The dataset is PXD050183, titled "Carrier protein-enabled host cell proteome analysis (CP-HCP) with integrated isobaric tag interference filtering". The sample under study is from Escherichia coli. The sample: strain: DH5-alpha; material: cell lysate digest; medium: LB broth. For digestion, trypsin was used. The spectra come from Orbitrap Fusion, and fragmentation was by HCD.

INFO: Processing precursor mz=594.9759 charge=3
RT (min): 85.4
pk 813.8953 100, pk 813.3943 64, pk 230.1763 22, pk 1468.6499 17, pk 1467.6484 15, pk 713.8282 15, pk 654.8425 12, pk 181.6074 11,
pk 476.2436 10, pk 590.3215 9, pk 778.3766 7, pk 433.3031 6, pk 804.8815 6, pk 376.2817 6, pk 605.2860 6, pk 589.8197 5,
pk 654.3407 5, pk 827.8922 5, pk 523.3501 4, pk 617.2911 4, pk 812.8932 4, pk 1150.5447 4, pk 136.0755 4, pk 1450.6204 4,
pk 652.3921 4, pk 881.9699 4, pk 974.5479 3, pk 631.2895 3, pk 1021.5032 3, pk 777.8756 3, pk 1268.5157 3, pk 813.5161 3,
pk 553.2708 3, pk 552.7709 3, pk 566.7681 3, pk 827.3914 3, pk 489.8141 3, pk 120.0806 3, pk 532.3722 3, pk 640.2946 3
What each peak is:
m/z 376.2817: y(1)
m/z 523.3501: y(2)
m/z 652.3921: y(3)
m/z 589.8197: y(7)++
m/z 654.3407: y(8)++
m/z 476.2436: b(2)
m/z 605.2860: b(3)
m/z 120.0806: F immonium
m/z 136.0755: Y immonium
Shortlist: {"(tmt)-MDEVIYEEFK(tmt) with a sodium ion in place of a proton (+21.982 Da) (unlocalised)": 0.40}
Precursor neutral mass: 1781.906 Da